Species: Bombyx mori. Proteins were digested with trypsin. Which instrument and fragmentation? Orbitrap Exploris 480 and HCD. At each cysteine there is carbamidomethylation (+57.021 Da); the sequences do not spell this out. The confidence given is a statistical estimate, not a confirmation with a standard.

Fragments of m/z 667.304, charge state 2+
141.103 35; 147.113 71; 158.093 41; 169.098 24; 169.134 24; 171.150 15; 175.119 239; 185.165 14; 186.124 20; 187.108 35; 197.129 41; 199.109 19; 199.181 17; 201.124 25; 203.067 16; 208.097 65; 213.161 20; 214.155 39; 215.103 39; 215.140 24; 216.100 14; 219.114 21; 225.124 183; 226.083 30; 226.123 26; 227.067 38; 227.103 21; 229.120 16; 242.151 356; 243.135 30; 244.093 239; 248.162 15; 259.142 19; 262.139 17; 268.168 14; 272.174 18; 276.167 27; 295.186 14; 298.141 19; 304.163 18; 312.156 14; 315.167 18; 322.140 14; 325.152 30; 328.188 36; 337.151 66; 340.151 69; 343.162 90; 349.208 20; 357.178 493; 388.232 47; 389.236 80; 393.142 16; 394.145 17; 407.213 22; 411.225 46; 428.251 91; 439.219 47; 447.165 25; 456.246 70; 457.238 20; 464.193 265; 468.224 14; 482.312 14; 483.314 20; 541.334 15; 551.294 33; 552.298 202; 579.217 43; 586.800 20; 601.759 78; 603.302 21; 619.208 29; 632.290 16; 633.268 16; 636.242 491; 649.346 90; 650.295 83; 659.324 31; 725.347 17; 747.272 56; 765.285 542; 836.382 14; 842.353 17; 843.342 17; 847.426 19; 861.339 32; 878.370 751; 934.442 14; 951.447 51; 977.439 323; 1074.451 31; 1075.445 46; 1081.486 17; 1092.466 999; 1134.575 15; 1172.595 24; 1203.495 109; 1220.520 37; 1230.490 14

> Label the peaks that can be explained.
175.119 (y1+ +R) | 304.163 (y2+ +E) | 464.193 (y3+ +C) | 579.217 (y4+ +D) | 636.242 (y5+ +G) | 765.285 (y6+ +E) | 878.370 (y7+ +L) | 977.439 (y8+ +V) | 1092.466 (y9+ +D) | 1220.520 (y10+ +Q) | 242.151 (b2+ +LQ) | 357.178 (b3+ +D) | 456.246 (b4+ +V) | 158.093 (y1-NH3+) | 447.165 (y3-NH3+) | 747.272 (y6-H2O+) | 861.339 (y7-NH3+) | 1074.451 (y9-H2O+) | 1075.445 (y9-NH3+) | 1203.495 (y10-NH3+) | 601.759 (y10-H2O++) | 225.124 (b2-NH3+) | 340.151 (b3-NH3+) | 439.219 (b4-NH3+) | 214.155 (a2+) | 428.251 (a4+) | 185.165 (internal VL-CO) | 187.108 (internal DV-CO) | 213.161 (internal VL) | 215.103 (internal DV) | 215.140 (internal LE-CO) | 216.100 (internal QD-CO) | 243.135 (internal LE) | 244.093 (internal QD) | 328.188 (internal DVL) | 343.162 (internal QDV)

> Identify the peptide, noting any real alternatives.
LQDVLEGDCER (almost certain)